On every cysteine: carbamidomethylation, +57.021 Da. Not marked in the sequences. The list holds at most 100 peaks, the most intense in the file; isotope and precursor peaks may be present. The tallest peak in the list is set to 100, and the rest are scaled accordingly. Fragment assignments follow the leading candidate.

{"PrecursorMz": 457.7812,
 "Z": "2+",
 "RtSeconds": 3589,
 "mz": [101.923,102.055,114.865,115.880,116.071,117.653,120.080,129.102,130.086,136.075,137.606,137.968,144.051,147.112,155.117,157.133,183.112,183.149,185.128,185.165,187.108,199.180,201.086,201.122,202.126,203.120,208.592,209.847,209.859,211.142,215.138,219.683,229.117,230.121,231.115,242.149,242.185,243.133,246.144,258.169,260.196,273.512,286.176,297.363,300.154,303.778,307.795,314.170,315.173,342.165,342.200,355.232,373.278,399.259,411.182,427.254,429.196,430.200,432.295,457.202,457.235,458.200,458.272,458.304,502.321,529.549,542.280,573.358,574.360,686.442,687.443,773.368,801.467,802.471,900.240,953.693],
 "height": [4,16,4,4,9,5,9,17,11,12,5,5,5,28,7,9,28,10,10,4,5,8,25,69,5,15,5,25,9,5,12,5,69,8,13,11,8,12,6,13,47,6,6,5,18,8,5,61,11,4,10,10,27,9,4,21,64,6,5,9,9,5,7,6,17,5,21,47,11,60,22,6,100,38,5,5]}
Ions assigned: 147.11 y1, 260.20 y2, 373.28 y3, 502.32 y4, 573.36 y5, 686.44 y6, 801.47 y7, 229.12 b2, 342.20 b3, 542.28 b5, 129.10 y1-H2O, 130.09 y1-NH3, 242.19 y2-H2O, 201.12 a2, 157.13 int. IA-CO, 185.13 int. IA, 201.09 int. AE, 215.14 int. EI-CO, 243.13 int. EI, 300.15 int. DIA, 314.17 int. IAE, 427.25 int. IAEI, 429.20 int. DIAE, 102.06 immonium E, 202.13 a2 isotope, 230.12 b2 isotope, 315.17 int. IAE isotope, 430.20 int. DIAE isotope, 574.36 y5 isotope, 687.44 y6 isotope, 802.47 y7 isotope
Shortlist:
1. IDIAEILK - secure
Elemental formula: C42H75N9O13
Theoretical neutral mass: 913.5484 Da
Bond coverage: 7 of 7
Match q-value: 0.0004
Protein: ATP synthase subunit b (LOC116289909, A0A6P8HAR8)
Residues the ladder does not order: none

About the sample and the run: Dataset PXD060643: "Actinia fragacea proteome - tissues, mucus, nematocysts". In terms of species, the sample is from Actinia fragacea. Experimental condition: extract: SDT buffer protein extract, trypsin digest. The proteins had been digested by trypsin. Precursors were fragmented using HCD; instrument: Q Exactive HF.